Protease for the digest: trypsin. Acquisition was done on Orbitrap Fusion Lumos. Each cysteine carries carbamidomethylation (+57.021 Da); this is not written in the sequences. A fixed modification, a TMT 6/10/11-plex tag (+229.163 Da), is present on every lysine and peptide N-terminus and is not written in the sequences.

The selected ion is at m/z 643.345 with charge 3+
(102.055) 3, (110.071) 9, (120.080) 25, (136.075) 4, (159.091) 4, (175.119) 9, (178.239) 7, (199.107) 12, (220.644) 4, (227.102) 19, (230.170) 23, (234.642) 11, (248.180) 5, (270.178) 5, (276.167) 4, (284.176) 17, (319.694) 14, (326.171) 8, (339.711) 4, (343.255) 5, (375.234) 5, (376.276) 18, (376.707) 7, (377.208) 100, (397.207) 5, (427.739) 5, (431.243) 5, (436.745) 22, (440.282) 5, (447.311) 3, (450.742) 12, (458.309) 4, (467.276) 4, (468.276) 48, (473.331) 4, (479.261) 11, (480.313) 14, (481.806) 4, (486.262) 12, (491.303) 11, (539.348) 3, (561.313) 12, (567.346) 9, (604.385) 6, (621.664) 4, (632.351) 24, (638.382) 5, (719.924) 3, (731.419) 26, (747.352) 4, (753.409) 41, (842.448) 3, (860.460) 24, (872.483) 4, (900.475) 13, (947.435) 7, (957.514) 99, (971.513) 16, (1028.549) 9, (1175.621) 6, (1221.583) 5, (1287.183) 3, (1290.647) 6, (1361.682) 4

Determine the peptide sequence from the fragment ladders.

The precursor at m/z 643.345, charge 3+, has a neutral mass of 1927.013 Da.

Reading from the C-terminal end, the y series starts at water plus a proton (19.018):
y1 175.119: +156.101 = R
y2 276.167: +101.048 = T
y3 375.234: +99.067 = V
y4 561.313: +186.079 = W
y5 632.351: +71.038 = A
y6 731.419: +99.068 = V
y7 860.460: +129.041 = E
y8 957.514: +97.054 = P
y9 1028.549: +71.035 = A
y10 1175.621: +147.072 = F
y11 1290.647: +115.026 = D
y12 1361.682: +71.035 = A
Final y -> MH+: 566.34 = an unread stretch

For the b series, read from the N-terminus and start from a proton (1.007):
b2 468.276: +467.269 = possibly H + T, after taking off the terminal +229.16 (order not shown)
b3 567.346: +99.070 = V
b4 638.382: +71.036 = A
b5 753.409: +115.027 = D
b6 900.475: +147.066 = F
b7 971.513: +71.038 = A

Sequence with mass gaps: {467.269}VADFAPEVAWVTR.

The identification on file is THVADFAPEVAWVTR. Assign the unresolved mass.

Gap 467.269 -> [+229.1629]-TH (467.270)
Calculated mass 1927.015 Da; observed 1927.013 Da.

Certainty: almost certain, 99%
Ions assigned:
- y1, 175.119
- y2, 276.167
- y3, 375.234
- y4, 561.313
- y5, 632.351
- y6, 731.419
- y7, 860.460
- y8, 957.514
- y8^2+, 479.261
- y9, 1028.549
- y10, 1175.621
- y11, 1290.647
- y12, 1361.682
- b2, 468.276
- b2^2+, 234.642
- b3, 567.346
- b3^2+, 284.176
- b4, 638.382
- b4^2+, 319.694
- b5, 753.409
- b5^2+, 377.208
- b6, 900.475
- b6^2+, 450.742
- b7, 971.513
- b7^2+, 486.262
- y7-H2O, 842.448
- a2, 440.282
- a3, 539.348
- a6, 872.483
- int(PE-CO), 199.107
- int(PE), 227.102
- int(PEV), 326.171
- int(APEV), 397.207
- E immonium, 102.055
- H immonium, 110.071
- F immonium, 120.080
- W immonium, 159.091
- cleaved tag, 230.170